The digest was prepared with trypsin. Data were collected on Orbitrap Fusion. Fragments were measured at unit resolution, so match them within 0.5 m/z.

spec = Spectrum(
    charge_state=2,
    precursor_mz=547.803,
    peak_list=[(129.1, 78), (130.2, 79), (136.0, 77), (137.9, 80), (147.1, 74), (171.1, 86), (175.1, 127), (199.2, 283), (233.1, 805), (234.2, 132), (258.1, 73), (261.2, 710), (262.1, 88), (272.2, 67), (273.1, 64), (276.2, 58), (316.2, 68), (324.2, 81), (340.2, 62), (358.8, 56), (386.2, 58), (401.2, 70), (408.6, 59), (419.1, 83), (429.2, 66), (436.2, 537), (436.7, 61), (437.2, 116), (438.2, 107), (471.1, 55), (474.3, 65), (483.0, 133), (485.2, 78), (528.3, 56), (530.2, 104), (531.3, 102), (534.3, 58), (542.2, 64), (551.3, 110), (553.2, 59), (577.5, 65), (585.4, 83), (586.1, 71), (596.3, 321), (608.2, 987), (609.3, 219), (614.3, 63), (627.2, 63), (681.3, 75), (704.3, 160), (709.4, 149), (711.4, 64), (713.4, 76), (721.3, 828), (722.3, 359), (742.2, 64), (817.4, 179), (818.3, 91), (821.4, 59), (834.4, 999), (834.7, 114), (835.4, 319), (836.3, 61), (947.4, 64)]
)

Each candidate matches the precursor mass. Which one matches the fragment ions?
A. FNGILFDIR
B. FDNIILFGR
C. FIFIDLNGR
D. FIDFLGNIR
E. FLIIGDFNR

E fits best.

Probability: 99%
Fragment matches: {"y7": 834.4, "y5": 608.2, "y6": 721.3, "a2": 233.1, "b2": 261.2, "y3": 436.2, "y6 isotope": 722.3, "y5 isotope": 609.3, "y7-17": 817.4, "y6-17": 704.3, "y1": 175.1, "y4": 551.3, "y7-17 isotope": 818.3, "y3-17": 419.1, "y2-17": 272.2, "y8^2+": 474.3, "y8": 947.4, "y4^2+": 276.2, "y4-17": 534.3}